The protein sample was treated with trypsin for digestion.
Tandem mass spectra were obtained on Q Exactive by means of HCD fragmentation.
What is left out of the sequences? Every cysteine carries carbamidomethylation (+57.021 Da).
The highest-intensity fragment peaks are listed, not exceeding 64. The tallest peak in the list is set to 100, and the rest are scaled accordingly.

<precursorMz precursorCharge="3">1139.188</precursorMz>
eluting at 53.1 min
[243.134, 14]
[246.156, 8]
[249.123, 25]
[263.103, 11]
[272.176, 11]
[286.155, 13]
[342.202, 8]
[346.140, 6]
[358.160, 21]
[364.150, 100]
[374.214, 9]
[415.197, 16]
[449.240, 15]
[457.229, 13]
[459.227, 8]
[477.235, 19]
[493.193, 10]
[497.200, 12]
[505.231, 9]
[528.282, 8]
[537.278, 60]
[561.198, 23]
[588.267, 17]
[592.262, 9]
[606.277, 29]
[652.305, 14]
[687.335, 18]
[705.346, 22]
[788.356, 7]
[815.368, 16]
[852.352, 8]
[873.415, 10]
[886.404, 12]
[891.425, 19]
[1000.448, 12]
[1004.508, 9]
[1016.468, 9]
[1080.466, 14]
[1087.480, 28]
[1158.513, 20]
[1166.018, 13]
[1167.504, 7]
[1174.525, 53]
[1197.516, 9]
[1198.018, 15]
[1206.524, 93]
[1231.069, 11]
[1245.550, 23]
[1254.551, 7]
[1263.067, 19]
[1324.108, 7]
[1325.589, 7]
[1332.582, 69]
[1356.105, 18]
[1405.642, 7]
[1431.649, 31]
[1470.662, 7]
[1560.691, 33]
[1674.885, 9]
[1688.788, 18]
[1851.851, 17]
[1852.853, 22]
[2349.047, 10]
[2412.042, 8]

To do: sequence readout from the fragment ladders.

With a charge of 3+, the precursor at m/z 1139.188 amounts to 3414.542 Da as a neutral molecule.

y ladder as read from the C-terminus, with water plus a proton (19.018) as the base:
y2 246.156: +227.138 = perhaps A + R, or L/I + N, or Q + V (order unknown)
y3 374.214: +128.058 = Q
y4 537.278: +163.064 = Y
y5 652.305: +115.027 = D
y6 815.368: +163.063 = Y
y7 886.404: +71.036 = A
y8 1000.448: +114.044 = N
y9 1087.480: +87.032 = S
y10 1158.513: +71.033 = A
y11 1245.550: +87.037 = S
y12 1332.582: +87.032 = S
y13 1431.649: +99.067 = V
y14 1560.691: +129.042 = E
y15 1688.788: +128.097 = K
y16 1851.851: +163.063 = Y
y(n) 2412.042: +560.191 = an unassigned stretch
From the final y ion to the full peptide (MH+): 1003.51 = an unassigned stretch

Reading the b ions from the N-terminus, with a proton (1.007) as the start:
b2 249.123: +248.116 = perhaps F + T (order unknown)
b3 364.150: +115.027 = D
b4 477.235: +113.085 = L/I
b5 606.277: +129.042 = E
b6 705.346: +99.069 = V
b7 891.425: +186.079 = W
b8 1004.508: +113.083 = L/I

Together the steps give [gap 248.116]DLEVWL[gap 560.191]YKEVSSASNAYDYQ[gap 227.138], with each open stretch written as its mass. Leu and Ile weigh the same, so both are written L.

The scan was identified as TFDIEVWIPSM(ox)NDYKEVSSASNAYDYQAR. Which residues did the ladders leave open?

Gap 248.116 -> TF (248.116)
Gap 560.191 -> PSM(ox)ND (560.190)
Gap 227.138 -> AR (227.138)
Its calculated mass is 3414.535 Da, and the precursor gives 3414.542.

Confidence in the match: firm
Peak assignments: internal-IE = 243.134 | y(2) = 246.156 | b(2) = 249.123 | internal-FD = 263.103 | internal-VW = 286.155 | internal-IEV = 342.202 | b(3)-H2O = 346.140 | internal-DIE = 358.160 | b(3) = 364.150 | y(3) = 374.214 | internal-EVW = 415.197 | a(4) = 449.240 | internal-DIEV = 457.229 | b(4)-H2O = 459.227 | b(4) = 477.235 | internal-FDIE = 505.231 | internal-IEVW = 528.282 | y(4) = 537.278 | internal-PSM(ox)ND = 561.198 | b(5)-H2O = 588.267 | b(5) = 606.277 | y(5) = 652.305 | b(6)-H2O = 687.335 | b(6) = 705.346 | y(6) = 815.368 | b(7)-H2O = 873.415 | y(7) = 886.404 | b(7) = 891.425 | y(8) = 1000.448 | b(8) = 1004.508 | y(9) = 1087.480 | y(10) = 1158.513 | y(21)-CH4SO^2 = 1174.525 | y(21)-H2O^2 = 1197.516 | y(21)-NH3^2 = 1198.018 | y(21)^2 = 1206.524 | y(22)-CH4SO^2 = 1231.069 | y(11) = 1245.550 | y(22)-NH3^2 = 1254.551 | y(22)^2 = 1263.067 | y(23)-CH4SO^2 = 1324.108 | y(12) = 1332.582 | y(23)^2 = 1356.105 | y(24)^2 = 1405.642 | y(13) = 1431.649 | y(14) = 1560.691 | y(15) = 1688.788 | y(16) = 1851.851 | y(16) M+1 = 1852.853 | y(21) = 2412.042